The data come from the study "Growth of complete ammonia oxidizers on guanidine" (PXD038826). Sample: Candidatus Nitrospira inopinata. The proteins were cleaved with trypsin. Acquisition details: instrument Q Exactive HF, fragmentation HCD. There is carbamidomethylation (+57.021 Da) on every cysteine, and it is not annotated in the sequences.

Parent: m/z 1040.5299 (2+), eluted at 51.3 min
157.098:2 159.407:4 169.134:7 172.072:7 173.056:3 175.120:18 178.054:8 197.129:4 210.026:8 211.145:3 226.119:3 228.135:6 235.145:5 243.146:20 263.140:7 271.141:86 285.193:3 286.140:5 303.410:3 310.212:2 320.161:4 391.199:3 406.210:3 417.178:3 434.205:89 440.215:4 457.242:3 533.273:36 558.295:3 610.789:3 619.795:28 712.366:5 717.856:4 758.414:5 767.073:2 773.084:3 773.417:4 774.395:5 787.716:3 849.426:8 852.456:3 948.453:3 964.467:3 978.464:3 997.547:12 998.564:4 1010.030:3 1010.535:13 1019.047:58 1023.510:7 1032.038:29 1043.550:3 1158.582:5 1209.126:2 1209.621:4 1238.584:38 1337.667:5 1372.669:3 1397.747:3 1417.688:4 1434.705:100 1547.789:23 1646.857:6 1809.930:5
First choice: [Carbamyl]-AGVYVLPVPYEHTSSYVR
ID confidence: fairly high
Modifications: carbamylation on the N-terminus
Monoisotopic mass: 2079.0425 Da
Explained intensity: 69%
Backbone bonds with an ion: 10 of 17
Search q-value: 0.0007
Protein's organism: Candidatus Nitrospira
Measured neutral mass: 2079.045 Da
Order not shown by the fragments: A1-G2, P7-V8, P9-Y10, T13-V17
Ion assignments: 1434.705 (y(12)), 434.205 (b(4)), 271.141 (b(3)), 1238.584 (y(10)), 533.273 (b(5)), 619.795 (y(10)^2), 1547.789 (y(13)), 243.146 (a(3)), 175.120 (y(1)), 849.426 (y(7)), 263.140 (internal VY), 172.072 (b(2)), 169.134 (internal PV-CO), 1646.857 (y(14)), 235.145 (internal VY-CO), 774.395 (y(13)^2), 1809.930 (y(15)), 712.366 (y(6)), 320.161 (internal GVY), 1417.688 (y(12)-NH3), 197.129 (internal PV), 717.856 (y(12)^2), 211.145 (internal LP), 610.789 (y(10)-H2O^2), 406.210 (a(4)), 978.464 (y(8)), 310.212 (internal VLP), 157.098 (internal GV)